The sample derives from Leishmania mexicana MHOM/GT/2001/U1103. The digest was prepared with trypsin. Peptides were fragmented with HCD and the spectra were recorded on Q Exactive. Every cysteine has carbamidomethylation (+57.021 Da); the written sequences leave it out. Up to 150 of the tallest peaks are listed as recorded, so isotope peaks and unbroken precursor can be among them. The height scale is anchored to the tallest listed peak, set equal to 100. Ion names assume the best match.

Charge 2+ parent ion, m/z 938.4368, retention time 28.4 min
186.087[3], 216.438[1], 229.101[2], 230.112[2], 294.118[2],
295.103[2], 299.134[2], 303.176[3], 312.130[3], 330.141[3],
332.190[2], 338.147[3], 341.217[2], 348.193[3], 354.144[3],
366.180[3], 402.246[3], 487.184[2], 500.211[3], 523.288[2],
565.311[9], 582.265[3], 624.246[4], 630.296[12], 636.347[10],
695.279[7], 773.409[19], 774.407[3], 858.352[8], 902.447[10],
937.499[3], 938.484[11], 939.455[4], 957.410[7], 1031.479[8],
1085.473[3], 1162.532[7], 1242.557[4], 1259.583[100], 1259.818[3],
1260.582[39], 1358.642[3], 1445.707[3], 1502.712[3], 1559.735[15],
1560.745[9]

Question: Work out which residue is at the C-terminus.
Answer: Arginine (R)

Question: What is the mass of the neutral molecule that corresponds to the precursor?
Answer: Result 1874.859 Da; calc: (m/z − 1.00728) × 2.

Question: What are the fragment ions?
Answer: y2 +QR (303.176) | y3 +V (402.246) | y4 +Y (565.311) | y5 +A (636.347) | y6 +H (773.409) | y7 +E (902.447) | y8 +E (1031.479) | y9 +M (1162.532) | y10 +P (1259.583) | y10^2 (630.296) | y11 +V (1358.642) | y12 +S (1445.707) | y13 +G (1502.712) | y14 +G (1559.735) | y10-17 (1242.557) | b3-18 (299.134) | b6-18 (500.211) | b10-17 (957.410) | b11-18 (1085.473) | internal QG (186.087) | internal PM (229.101) | internal TQ (230.112) | internal QGGS (330.141) | internal EHA (338.147) | internal PMEE (487.184) | internal PMEEH (624.246) | internal PMEEHA (695.279) | y6+i (774.407) | y10+i (1260.582) | y14+i (1560.745)

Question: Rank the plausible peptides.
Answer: STQGGSVPMEEHAYVQR
Estimated confidence: 99%
Alternatives: none found

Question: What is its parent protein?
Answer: Uncharacterized protein (LMXM_18_1360, E9ARS0), residues 355 to 371.